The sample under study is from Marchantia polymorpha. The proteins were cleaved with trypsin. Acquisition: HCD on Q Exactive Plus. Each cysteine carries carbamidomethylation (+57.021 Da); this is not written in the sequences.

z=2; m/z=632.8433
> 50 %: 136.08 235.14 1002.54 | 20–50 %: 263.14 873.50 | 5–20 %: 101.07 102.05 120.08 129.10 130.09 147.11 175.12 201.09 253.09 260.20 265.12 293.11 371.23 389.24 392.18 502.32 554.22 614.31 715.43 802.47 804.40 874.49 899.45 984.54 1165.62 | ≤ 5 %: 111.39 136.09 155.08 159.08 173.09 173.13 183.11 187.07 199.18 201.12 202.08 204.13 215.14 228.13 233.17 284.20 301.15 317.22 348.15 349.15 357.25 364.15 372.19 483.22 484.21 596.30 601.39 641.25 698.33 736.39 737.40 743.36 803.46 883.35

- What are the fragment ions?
  m/z 147.11: y1
m/z 260.20: y2
m/z 389.24: y3
m/z 502.32: y4
m/z 601.39: y5
m/z 715.43: y6
m/z 802.47: y7
m/z 873.50: y8
m/z 1002.54: y9
m/z 1165.62: y10
m/z 263.14: b2
m/z 392.18: b3
m/z 129.10: y1-H2O
m/z 130.09: y1-NH3
m/z 371.23: y3-H2O
m/z 984.54: y9-H2O
m/z 235.14: a2
m/z 159.08: int(AS)
m/z 173.09: int(EA-CO)
m/z 201.09: int(EA)
m/z 202.08: int(SN)
m/z 265.12: int(YE-CO)
m/z 293.11: int(YE)
m/z 301.15: int(SNV)
m/z 364.15: int(YEA)
m/z 372.19: int(ASNV)
m/z 102.05: immonium E
m/z 136.08: immonium Y

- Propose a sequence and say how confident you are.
  VYEASNVLELK (0.99)

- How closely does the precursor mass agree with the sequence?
  Compared with the calculated m/z (632.8428), the error amounts to +0.8 ppm.